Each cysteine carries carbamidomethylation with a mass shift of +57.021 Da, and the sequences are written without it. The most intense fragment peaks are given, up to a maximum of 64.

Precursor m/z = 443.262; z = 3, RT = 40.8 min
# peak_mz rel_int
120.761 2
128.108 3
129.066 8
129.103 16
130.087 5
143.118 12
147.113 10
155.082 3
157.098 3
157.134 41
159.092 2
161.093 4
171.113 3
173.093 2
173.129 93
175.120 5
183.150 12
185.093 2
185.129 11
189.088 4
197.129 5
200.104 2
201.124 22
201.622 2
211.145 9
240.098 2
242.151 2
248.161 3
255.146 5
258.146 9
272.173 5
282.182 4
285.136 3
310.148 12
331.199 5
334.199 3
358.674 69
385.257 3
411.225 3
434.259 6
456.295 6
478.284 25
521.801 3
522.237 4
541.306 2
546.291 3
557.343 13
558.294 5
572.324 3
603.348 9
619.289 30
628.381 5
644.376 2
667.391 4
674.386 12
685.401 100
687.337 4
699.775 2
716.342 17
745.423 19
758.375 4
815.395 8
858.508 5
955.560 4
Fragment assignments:
147.113 → y(1)
331.199 → y(3)
603.348 → y(6)
674.386 → y(7)
745.423 → y(8)
858.508 → y(9)
955.560 → y(10)
478.284 → y(10)++
521.801 → y(11)++
572.324 → y(12)++
185.129 → b(2)
129.103 → y(1)-H2O
130.087 → y(1)-NH3
157.098 → y(3)-H2O++
157.134 → a(2)
200.104 → int AAG
282.182 → int PLA
Leading candidate: AITSPLAAGSKPSK, probability 0.90
Protein's organism: Homo sapiens
Precursor neutral mass: 1326.764 Da

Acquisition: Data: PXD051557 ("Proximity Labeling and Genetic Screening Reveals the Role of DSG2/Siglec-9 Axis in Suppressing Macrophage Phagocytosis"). The biological source of the sample is Homo sapiens. Proteolytic enzyme: trypsin. Which instrument and fragmentation? Q Exactive and HCD.